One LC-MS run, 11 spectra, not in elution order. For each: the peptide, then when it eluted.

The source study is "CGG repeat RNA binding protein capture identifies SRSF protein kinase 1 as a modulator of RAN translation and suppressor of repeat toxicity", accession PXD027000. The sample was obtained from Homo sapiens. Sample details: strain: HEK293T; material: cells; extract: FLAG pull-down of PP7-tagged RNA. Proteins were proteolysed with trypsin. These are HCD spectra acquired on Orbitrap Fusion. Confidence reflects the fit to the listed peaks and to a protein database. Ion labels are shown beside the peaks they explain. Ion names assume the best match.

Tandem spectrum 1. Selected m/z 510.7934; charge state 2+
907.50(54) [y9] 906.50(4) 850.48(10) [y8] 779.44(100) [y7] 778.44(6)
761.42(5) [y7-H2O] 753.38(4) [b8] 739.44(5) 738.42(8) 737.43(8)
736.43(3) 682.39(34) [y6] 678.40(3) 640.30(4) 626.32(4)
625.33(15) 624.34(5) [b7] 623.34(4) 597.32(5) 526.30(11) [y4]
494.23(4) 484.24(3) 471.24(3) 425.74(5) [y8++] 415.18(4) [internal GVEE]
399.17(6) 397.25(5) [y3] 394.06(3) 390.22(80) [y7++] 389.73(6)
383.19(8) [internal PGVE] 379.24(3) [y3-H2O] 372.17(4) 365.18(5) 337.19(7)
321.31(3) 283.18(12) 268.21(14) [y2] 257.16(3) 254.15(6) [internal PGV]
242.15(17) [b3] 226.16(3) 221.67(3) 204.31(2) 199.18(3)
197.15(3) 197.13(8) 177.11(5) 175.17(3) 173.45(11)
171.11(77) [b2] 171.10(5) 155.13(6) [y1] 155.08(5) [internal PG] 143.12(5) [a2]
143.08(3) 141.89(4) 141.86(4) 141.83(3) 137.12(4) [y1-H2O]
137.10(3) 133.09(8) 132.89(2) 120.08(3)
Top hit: IGAPGVEEIK(+8) (high, 99%)
Retention time: 80.7 min

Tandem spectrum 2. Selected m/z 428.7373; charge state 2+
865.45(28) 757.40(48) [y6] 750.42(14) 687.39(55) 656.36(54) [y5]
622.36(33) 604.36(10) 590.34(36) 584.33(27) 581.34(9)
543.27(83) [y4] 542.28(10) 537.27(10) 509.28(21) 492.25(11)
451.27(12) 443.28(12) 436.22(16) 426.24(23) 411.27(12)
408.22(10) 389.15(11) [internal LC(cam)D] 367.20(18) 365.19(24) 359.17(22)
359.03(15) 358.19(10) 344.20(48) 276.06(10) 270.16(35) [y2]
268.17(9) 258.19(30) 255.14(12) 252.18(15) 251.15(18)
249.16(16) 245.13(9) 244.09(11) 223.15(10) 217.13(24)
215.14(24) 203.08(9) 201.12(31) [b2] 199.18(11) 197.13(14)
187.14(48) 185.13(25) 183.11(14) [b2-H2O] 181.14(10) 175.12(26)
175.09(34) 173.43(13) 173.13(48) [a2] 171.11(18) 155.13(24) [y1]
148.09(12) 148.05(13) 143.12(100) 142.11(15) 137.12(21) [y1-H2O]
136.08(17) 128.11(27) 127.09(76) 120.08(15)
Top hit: VTILC(cam)DK(+8) (high, 99%)
Retention time: 70.9 min

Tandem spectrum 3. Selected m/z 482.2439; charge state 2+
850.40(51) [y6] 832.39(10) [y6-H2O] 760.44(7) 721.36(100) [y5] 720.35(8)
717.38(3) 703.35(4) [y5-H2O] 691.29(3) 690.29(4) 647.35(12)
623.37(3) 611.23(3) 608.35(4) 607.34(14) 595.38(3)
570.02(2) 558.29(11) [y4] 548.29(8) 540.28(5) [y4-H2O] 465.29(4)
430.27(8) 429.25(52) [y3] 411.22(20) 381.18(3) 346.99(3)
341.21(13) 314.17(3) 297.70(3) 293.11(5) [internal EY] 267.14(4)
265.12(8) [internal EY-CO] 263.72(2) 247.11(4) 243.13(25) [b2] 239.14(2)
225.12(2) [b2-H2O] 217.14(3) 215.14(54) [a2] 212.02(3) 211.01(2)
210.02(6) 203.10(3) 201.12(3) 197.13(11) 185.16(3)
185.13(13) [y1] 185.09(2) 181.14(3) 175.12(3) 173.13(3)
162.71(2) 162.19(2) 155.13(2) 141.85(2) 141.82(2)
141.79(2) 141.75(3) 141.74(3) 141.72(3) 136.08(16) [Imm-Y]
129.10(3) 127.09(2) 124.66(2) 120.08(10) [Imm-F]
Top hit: IEYEPFR(+10) (high, 99%)
Retention time: 91.7 min

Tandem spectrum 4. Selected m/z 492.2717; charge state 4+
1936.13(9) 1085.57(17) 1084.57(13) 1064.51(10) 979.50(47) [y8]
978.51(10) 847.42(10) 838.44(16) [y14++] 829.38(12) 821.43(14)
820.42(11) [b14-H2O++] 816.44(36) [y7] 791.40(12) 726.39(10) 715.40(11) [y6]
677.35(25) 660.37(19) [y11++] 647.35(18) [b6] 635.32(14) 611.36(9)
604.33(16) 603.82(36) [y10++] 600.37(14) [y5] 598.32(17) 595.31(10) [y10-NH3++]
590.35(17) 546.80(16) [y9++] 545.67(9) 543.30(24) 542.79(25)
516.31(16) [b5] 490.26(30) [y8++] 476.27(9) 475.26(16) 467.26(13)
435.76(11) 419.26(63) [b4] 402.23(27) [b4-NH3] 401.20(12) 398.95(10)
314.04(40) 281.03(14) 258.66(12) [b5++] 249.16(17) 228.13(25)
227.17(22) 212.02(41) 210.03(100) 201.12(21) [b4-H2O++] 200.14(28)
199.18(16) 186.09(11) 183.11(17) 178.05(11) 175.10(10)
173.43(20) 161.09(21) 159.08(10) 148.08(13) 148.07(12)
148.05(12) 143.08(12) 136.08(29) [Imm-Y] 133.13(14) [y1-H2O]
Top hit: K(+4)TGQPMINLYTDR(+6)ETGK(+4) (high, 99%)
Retention time: 74.0 min

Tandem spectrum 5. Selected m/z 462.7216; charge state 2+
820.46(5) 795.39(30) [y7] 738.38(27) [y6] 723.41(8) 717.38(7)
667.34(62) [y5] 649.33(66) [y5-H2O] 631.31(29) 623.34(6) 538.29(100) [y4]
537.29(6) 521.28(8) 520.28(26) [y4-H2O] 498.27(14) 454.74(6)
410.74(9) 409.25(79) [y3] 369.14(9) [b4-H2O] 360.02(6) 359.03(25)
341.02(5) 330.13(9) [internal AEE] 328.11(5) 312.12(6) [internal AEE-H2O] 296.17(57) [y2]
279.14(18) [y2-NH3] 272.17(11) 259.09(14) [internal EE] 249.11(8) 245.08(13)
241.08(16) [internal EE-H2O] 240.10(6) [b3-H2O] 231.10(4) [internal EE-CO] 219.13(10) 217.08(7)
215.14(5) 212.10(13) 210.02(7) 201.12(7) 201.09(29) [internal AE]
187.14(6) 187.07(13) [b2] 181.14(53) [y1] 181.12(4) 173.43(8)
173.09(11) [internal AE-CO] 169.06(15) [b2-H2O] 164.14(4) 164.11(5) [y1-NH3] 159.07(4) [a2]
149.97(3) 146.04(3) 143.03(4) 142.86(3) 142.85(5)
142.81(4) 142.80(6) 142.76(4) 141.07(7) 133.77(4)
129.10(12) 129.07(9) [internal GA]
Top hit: EGAEEIDR(+6) (high, 99%)
Retention time: 48.7 min

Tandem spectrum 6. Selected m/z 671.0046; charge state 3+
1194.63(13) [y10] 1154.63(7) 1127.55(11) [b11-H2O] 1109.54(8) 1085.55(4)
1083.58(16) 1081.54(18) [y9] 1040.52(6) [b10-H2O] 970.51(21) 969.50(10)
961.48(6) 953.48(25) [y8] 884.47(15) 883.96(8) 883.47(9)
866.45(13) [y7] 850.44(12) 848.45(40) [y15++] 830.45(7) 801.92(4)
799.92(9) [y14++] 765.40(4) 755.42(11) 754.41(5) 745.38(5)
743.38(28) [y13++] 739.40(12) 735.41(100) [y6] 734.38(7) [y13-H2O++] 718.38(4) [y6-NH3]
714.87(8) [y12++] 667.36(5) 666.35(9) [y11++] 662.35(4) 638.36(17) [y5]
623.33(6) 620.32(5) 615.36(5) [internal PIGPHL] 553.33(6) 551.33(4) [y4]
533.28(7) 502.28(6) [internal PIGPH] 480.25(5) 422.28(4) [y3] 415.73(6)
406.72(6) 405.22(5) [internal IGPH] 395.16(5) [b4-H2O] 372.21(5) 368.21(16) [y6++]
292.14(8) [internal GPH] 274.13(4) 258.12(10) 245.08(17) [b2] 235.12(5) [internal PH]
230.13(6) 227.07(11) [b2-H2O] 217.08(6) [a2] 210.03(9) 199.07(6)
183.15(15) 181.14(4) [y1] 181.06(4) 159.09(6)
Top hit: EDAPIGPHLQSMPSEQIR(+6) (high, 99%)
Retention time: 98.3 min

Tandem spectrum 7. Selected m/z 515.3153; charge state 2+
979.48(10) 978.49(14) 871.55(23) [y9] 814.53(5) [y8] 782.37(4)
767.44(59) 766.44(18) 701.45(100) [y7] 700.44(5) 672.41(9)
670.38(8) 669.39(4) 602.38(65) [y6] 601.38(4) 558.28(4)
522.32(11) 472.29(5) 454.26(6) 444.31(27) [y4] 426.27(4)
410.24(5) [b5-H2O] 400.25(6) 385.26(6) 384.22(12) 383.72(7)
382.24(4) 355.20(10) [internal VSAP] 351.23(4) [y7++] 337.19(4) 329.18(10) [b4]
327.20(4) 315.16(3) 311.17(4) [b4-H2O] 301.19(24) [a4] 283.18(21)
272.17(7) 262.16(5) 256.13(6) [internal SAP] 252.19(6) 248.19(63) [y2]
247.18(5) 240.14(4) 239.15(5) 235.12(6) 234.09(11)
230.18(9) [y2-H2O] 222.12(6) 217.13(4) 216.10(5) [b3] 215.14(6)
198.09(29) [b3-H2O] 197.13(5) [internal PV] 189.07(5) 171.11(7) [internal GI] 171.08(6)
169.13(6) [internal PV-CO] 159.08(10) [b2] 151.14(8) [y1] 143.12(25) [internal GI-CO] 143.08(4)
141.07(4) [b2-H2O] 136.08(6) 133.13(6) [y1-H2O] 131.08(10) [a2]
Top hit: GTGIVSAPVPK(+4) (high, 99%)
Retention time: 76.5 min

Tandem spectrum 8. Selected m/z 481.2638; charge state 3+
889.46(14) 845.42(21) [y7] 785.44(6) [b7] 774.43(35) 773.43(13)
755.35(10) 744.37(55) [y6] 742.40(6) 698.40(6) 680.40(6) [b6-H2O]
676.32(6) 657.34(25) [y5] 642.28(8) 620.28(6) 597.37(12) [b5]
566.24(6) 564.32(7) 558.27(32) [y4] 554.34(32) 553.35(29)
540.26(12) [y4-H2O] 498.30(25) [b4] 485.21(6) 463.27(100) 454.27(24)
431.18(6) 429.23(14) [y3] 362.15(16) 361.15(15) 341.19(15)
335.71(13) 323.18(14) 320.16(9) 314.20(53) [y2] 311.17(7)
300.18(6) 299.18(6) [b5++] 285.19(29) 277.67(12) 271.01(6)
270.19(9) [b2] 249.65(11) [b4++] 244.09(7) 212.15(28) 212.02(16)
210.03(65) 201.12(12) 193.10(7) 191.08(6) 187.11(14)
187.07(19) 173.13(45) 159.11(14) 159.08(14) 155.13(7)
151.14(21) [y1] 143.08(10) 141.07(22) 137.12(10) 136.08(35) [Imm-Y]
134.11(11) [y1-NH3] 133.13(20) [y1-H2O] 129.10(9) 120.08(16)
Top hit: HK(+4)LDVTSVEDYK(+4) (high, 99%)
Retention time: 70.7 min

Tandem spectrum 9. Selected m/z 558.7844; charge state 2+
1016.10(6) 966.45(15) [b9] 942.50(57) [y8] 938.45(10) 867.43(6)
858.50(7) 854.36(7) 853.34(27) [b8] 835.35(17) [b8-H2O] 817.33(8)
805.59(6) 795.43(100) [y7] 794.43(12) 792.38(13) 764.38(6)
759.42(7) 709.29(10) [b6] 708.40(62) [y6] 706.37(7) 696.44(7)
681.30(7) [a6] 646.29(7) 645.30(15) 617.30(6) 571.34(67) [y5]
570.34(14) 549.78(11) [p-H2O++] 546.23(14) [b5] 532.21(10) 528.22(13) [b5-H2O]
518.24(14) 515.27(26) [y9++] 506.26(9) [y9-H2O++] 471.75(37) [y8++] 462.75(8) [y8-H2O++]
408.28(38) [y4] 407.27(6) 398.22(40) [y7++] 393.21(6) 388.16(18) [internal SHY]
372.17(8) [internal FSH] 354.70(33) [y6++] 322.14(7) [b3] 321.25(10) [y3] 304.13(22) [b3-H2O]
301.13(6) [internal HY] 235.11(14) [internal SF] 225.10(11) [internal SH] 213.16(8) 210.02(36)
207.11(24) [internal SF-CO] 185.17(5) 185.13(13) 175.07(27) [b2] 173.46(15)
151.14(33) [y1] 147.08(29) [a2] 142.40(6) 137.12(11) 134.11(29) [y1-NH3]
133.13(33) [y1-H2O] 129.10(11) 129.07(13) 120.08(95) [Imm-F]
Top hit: SSFSHYSGLK(+4) (high, 99%)
Retention time: 62.7 min

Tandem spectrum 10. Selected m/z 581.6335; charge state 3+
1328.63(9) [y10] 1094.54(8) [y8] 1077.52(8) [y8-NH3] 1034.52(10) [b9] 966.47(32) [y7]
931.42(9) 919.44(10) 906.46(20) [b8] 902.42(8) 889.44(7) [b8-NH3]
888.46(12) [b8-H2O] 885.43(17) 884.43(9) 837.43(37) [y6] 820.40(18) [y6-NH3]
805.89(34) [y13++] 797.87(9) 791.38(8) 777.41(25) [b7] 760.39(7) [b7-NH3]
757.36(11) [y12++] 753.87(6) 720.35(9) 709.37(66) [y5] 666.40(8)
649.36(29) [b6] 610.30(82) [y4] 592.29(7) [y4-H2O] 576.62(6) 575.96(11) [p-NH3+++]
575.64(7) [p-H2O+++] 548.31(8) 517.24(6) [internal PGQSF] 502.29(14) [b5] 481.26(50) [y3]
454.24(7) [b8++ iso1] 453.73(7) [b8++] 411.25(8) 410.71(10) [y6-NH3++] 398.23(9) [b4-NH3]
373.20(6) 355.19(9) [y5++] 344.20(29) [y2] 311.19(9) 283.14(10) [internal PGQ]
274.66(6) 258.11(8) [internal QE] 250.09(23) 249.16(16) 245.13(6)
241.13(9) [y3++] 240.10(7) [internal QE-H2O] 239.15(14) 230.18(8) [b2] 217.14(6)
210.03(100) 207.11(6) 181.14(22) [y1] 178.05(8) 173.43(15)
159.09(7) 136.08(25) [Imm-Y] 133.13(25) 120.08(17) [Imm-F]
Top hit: K(+4)PGQSFQEQVEHYR(+6) (high, 99%)
Retention time: 68.2 min

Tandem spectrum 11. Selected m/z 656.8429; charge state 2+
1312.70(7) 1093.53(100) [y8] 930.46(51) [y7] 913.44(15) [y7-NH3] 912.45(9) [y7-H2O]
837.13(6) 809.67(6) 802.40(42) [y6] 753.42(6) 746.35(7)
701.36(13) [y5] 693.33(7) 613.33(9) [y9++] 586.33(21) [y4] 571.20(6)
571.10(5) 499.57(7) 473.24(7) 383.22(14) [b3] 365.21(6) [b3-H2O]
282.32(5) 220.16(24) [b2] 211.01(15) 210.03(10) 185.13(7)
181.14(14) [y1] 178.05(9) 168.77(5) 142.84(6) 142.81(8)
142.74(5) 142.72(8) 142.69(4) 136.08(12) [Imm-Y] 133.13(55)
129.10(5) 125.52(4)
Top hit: SK(+4)YQTDLYER(+6) (high, 99%)
Retention time: 60.3 min